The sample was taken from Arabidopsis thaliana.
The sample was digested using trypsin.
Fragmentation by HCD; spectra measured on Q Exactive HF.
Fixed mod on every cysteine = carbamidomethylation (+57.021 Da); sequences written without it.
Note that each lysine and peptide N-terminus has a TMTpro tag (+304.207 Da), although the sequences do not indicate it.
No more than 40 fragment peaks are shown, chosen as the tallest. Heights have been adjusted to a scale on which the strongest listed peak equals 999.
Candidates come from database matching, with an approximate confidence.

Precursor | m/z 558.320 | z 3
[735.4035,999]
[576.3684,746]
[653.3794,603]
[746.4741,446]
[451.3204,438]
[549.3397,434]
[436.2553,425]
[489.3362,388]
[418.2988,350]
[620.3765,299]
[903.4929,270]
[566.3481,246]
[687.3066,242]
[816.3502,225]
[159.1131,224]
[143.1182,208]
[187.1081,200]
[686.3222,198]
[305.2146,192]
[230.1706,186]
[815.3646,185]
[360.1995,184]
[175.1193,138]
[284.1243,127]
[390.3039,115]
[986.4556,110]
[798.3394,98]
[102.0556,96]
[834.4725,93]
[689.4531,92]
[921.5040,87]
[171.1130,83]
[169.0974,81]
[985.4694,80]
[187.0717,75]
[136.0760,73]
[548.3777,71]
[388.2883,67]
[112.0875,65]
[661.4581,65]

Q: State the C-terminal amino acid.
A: Residue: lysine (K).

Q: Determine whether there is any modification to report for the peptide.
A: None to report.

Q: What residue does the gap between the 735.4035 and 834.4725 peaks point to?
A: The two peaks differ by 99.0690; this matches valine (V), residue mass 99.0684.

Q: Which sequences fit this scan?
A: MIADVSVSDK (confidence 99%)

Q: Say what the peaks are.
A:
735.40  b4
653.38  y3
451.32  y1
549.34  b2
436.26  b1
620.38  b3
903.49  b6-H2O
566.35  y2
159.11  VS-CO internal
187.11  VS internal
305.21  whole tag
834.47  b5
921.50  b6
169.10  VS-H2O internal
187.07  AD internal

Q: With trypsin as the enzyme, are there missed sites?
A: None were missed.

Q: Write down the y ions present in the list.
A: y1, y2 and y3.

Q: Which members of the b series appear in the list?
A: b1, b2, b3, b4, b5 and b6.